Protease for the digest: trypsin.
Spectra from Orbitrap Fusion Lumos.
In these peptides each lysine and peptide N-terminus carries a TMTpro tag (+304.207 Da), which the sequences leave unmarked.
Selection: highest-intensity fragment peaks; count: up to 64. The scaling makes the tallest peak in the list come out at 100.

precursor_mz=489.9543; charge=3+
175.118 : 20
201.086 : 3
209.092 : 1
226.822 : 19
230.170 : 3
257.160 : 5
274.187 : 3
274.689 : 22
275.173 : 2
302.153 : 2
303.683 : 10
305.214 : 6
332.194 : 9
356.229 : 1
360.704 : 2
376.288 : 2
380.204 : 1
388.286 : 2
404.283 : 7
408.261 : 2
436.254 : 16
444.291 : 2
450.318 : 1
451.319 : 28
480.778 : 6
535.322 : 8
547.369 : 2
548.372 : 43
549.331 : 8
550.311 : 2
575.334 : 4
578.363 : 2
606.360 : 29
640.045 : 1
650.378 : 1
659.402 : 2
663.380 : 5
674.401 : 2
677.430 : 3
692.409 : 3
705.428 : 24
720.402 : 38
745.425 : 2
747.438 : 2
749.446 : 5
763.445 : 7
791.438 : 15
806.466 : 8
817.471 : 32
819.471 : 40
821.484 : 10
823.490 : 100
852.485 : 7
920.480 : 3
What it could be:
  MLGGGAEPK - 0.99
Modified residues: only the fixed ones; Formula: C52[13C]14H112N12[15N]4O18S; Precursor error: -0.1 ppm; Explained intensity: 38%; Cleavages seen: 7 of 8; Protein: Citrate synthase (citZ, Q6MQB4); Residues: 166-174; Organism: Bdellovibrio bacteriovorus; Specificity: one end was not made by the enzyme
Peak annotations: 451.319 [y1]; 548.372 [y2]; 274.689 [y2 2+]; 436.254 [b1]; 606.360 [b3]; 663.380 [b4]; 720.402 [b5]; 791.438 [b6]; 920.480 [b7]; 659.402 [y3-H2O]; 408.261 [a1]; 578.363 [a3]; 692.409 [a5]; 763.445 [a6]; 305.214 [whole tag]